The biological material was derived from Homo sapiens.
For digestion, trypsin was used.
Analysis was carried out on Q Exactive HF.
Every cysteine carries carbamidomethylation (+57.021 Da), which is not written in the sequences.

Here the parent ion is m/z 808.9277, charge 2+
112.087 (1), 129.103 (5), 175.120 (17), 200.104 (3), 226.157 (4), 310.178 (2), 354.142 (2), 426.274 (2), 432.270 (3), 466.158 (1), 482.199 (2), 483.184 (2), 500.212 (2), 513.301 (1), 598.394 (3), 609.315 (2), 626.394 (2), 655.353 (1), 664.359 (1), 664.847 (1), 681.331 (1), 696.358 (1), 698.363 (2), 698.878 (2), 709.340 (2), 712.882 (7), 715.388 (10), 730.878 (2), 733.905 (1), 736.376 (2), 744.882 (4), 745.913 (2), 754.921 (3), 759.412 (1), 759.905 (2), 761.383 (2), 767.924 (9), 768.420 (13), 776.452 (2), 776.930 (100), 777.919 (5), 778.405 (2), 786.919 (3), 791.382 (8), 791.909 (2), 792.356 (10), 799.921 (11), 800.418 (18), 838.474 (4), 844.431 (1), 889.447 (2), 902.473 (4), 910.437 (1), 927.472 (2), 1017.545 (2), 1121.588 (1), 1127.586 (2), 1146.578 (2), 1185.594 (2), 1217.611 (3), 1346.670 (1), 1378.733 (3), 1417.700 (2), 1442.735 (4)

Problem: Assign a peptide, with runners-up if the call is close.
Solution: KPTVSIM(+15.99)EPGETRR (firm)

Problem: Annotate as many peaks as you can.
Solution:
| m/z | ion |
|---|---|
| 175.120 | y1 |
| 432.270 | y3 |
| 715.388 | y6 |
| 844.431 | y7 |
| 696.358 | y12(2+) |
| 744.882 | y13(2+) |
| 226.157 | b2 |
| 426.274 | b4 |
| 513.301 | b5 |
| 626.394 | b6 |
| 902.473 | b8 |
| 1185.594 | b11 |
| 1442.735 | b13 |
| 698.363 | y6-NH3 |
| 927.472 | y8-CH4SO |
| 1127.586 | y10-CH4SO |
| 664.359 | y12-CH4SO(2+) |
| 712.882 | y13-CH4SO(2+) |
| 736.376 | y13-NH3(2+) |
| 310.178 | b3-NH3 |
| 838.474 | b8-CH4SO |
| 1121.588 | b11-CH4SO |
| 1378.733 | b13-CH4SO |
| 598.394 | a6 |
| 776.930 | precursor-CH4SO(2+) |
| 799.921 | precursor-H2O(2+) |
| 800.418 | precursor-NH3(2+) |
| 112.087 | imm. R-NH3 |